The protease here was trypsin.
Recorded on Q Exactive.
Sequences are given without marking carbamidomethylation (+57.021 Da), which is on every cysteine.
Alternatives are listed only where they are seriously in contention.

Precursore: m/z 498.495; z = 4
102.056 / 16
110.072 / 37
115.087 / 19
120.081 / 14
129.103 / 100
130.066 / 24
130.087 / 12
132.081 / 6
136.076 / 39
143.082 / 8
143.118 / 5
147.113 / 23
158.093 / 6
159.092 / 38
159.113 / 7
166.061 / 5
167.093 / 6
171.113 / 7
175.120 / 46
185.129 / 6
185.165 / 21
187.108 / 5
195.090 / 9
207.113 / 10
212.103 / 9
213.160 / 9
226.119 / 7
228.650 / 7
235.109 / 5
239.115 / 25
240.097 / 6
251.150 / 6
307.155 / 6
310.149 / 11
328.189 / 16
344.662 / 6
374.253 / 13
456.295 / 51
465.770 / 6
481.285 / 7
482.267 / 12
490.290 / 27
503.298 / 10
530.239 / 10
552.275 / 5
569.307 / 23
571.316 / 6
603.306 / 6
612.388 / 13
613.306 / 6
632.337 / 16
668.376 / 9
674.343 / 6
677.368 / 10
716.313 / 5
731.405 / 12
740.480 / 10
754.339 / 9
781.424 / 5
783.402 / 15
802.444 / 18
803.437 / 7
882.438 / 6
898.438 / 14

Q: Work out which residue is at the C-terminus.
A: Lysine, symbol K.

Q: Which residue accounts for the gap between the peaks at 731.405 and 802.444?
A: The interval measures 71.039 and matches alanine (A), residue mass 71.037.

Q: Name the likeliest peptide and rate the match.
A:
* THAYGWETDKAVEEARK: 99%

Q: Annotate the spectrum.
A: 147.113 = y1 +K, 374.253 = y3 +AR, 503.298 = y4 +E, 632.337 = y5 +E, 731.405 = y6 +V, 802.444 = y7 +A, 465.770 = y8++ +K, 239.115 = b2 +TH, 310.149 = b3 +A, 530.239 = b5 +YG, 716.313 = b6 +W, 129.103 = y1-H2O, 130.087 = y1-NH3, 102.056 = Imm-E, 110.072 = Imm-H, 136.076 = Imm-Y, 159.092 = Imm-W

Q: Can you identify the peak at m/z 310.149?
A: Ion b3 is the peak at m/z 310.149: the first 3 residues (THA), charge 1+.

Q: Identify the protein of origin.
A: cysteine desulfurase (NCU04636, Q1K6H7), residues 139 to 155.

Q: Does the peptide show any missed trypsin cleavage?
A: 2; cleavage was missed after K10 and R16.

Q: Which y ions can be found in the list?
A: y1, y3, y4, y5, y6, y7 and y8.